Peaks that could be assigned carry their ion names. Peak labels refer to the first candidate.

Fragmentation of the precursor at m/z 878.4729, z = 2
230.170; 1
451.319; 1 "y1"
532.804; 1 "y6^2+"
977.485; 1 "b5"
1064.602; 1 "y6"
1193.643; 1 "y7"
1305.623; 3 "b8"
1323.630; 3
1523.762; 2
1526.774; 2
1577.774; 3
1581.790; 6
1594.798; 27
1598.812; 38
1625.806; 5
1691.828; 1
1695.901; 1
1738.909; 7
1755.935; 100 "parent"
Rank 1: (tmtpro)-EEEERAQEK(tmtpro), highly likely, 90%
PTMs: a TMTpro tag on the N-terminus and a TMTpro tag on K9; Calculated mass: 1754.9296 Da; Precursor mass error: +0.9 ppm; Matched intensity: 53%; Source protein: Troponin I, cardiac muscle (TNNI3, A0A9F2WJI2); Residues: 97-105; Species: Python bivittatus; Observed mass: 1754.931 Da; Order not fixed by the main ion series: E1-E2, E4-R5, A6-E8

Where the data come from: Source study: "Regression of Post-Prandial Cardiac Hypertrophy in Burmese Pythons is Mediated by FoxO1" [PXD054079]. Material from Python bivittatus was analysed. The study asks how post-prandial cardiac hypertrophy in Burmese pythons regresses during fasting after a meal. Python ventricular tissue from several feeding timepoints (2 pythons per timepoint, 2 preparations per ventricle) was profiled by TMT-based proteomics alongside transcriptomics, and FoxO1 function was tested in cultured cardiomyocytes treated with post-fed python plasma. Experimental condition: material: heart ventricle tissue; mixed: pooled feeding timepoints (TMT multiplex). Digested with trypsin. Source instrument: Q Exactive HF-X. Fragment peaks have been charge-reduced to 1+ wherever their charge could be determined.